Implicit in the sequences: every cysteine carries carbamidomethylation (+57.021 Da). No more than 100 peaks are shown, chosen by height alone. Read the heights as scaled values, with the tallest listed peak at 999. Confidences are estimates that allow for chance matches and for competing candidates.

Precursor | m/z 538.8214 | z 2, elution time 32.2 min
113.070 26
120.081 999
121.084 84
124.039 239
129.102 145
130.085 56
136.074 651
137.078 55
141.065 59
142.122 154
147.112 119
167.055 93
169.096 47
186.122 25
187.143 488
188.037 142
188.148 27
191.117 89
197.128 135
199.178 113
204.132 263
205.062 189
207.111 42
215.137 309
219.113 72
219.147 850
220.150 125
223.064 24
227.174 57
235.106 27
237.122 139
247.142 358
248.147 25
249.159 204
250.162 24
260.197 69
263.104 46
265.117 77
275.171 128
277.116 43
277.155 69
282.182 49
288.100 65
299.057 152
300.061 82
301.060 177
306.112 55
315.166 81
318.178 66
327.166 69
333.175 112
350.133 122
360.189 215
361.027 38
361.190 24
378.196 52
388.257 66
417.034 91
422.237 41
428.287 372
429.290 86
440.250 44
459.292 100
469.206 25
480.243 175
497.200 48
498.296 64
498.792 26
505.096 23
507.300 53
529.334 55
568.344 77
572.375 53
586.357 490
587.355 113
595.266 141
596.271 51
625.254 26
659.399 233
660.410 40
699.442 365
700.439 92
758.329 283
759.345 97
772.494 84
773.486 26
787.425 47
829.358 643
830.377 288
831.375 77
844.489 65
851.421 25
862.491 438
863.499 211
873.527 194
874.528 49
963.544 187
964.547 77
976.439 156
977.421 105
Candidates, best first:
1) ITYLGTPAIK [99%]
Modified residues: none
Molecular formula: C51H85N11O14
Calculated monoisotopic mass: 1075.6277 Da
Precursor error: +0.5 ppm
Matched intensity: 36%
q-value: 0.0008
Source protein: Aldose 1-epimerase (galM, P39840)
Protein positions: 8-17
Order not shown by the fragments: P7-A8
Peak assignments:
147.112 y1 +K
260.197 y2 +I
428.287 y4 +PA
529.334 y5 +T
586.357 y6 +G
699.442 y7 +L
862.491 y8 +Y
963.544 y9 +T
215.137 b2 +IT
378.196 b3 +Y
129.102 y1-H2O
130.085 y1-NH3
568.344 y6-H2O
844.489 y8-H2O
197.128 b2-H2O
360.189 b3-H2O
187.143 a2
282.182 internal PAI
327.166 internal GTPA
136.074 immonium Y
137.078 immonium Y M+1
188.148 a2 M+1
361.190 b3-H2O M+1
429.290 y4 M+1
587.355 y6 M+1
700.439 y7 M+1
863.499 y8 M+1
964.547 y9 M+1
Further peaks fit a co-eluting peptide: VFAYDFEGK, charge 2, m/z 538.26; its peaks: y2 204.132, b2 247.142, b3 318.178, y3 333.175, y4 480.243, b5 596.271, y6 758.329, y8 976.439

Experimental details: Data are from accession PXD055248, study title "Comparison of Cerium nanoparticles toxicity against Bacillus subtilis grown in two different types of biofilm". Sampled organism(s): Bacillus subtilis. Conditions of this sample: strain: NCIB3610. For digestion, trypsin was used. The measurements were made on Q Exactive.